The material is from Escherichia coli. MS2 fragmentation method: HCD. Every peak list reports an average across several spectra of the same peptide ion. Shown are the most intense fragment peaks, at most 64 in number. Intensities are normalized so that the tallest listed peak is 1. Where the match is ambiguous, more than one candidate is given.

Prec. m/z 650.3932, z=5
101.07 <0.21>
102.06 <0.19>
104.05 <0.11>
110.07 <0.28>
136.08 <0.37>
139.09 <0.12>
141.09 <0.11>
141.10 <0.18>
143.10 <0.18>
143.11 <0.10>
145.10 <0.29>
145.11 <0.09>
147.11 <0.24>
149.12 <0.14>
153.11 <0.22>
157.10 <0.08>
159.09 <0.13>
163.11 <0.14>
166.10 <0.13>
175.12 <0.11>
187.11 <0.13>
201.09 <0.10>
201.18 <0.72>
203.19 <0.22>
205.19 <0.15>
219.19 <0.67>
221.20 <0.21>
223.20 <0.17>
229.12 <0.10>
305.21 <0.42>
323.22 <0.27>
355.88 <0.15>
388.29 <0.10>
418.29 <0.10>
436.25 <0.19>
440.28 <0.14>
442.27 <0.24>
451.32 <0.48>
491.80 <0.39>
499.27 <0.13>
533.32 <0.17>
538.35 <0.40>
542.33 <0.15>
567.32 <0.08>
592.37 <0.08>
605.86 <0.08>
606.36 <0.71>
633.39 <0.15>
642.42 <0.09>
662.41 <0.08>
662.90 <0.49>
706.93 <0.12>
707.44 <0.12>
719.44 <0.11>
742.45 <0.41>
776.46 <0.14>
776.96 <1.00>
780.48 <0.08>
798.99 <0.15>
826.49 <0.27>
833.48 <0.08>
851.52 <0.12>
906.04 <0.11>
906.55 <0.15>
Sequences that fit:
- [iTRAQ8plex]-MNK[iTRAQ8plex]TQLIDVIAEK[iTRAQ8plex]AELSK[iTRAQ8plex] | 99%
Formula: C116[13C]28H251N35[15N]4O41S
Monoisotopic mass: 3246.9296 Da
Matched intensity: 52%
Cleavages seen: 15 of 17
Protein: DNA-binding protein HU-alpha (hupA, P0ACF0)
Species: Escherichia coli
Order not shown by the fragments: N2-K3, E15-L16
Matched peaks: 101.07 is imm(Q); 102.06 is imm(E); 104.05 is imm(M); 201.09 is internal AE; 229.12 is internal ID; 305.21 is intact tag; 436.25 is b1+; 451.32 is y1+; 491.80 is b3++; 533.32 is b4-H2O++; 538.35 is y2+; 542.33 is b4++; 606.36 is b5++; 633.39 is internal AEK[iTRAQ8plex]; 642.42 is y6++; 662.90 is b6++; 706.93 is y7++; 707.44 is y7++ isotope; 719.44 is b7++; 742.45 is y8++; 776.46 is internal NK[iTRAQ8plex]TQ; 776.96 is b8++; 780.48 is y4+; 798.99 is y9++; 826.49 is b9++; 851.52 is y5+; 906.04 is y11++; 906.55 is y11++ isotope